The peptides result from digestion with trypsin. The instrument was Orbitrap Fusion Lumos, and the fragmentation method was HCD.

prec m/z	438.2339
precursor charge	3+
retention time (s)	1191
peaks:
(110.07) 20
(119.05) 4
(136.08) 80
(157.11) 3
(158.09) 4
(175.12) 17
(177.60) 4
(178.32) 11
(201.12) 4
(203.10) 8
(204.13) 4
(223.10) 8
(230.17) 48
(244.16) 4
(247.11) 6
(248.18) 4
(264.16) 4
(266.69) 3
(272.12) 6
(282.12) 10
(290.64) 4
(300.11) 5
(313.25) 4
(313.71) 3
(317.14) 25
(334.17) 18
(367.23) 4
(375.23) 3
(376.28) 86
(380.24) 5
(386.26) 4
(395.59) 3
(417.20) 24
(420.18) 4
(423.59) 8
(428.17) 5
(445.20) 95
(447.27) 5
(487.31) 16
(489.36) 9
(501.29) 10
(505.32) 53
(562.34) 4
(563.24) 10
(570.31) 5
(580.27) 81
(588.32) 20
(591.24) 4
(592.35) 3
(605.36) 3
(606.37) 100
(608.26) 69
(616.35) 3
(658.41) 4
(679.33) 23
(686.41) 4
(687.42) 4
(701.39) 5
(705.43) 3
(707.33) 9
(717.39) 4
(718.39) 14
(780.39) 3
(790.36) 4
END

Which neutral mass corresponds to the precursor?
The m/z less the proton mass (1.00728), all multiplied by 3, is 1311.680 Da.

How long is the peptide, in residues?
Residues: 8.

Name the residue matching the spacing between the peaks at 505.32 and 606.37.
Delta = 101.05; match: threonine (T) (residue mass 101.05).

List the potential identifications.
  RC(+57.02)QYVTEK(+229.16) (0.99)

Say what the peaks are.
376.28: y1 | 505.32: y2 | 606.37: y3 | 705.43: y4 | 317.14: b2 | 445.20: b3 | 223.10: b3^2 | 608.26: b4 | 707.33: b5 | 487.31: y2-H2O | 244.16: y2-H2O^2 | 300.11: b2-NH3 | 428.17: b3-NH3 | 591.24: b4-NH3 | 790.36: b6-H2O | 417.20: a3 | 580.27: a4 | 679.33: a5 | 201.12: int. VT | 136.08: imm Y | 230.17: intact tag

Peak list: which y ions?
y1, y2, y3 and y4.

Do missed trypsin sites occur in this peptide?
1 found, after R1.

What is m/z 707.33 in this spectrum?
It is b5 at m/z 707.33: the first 5 residues (RCQYV), charge 1+.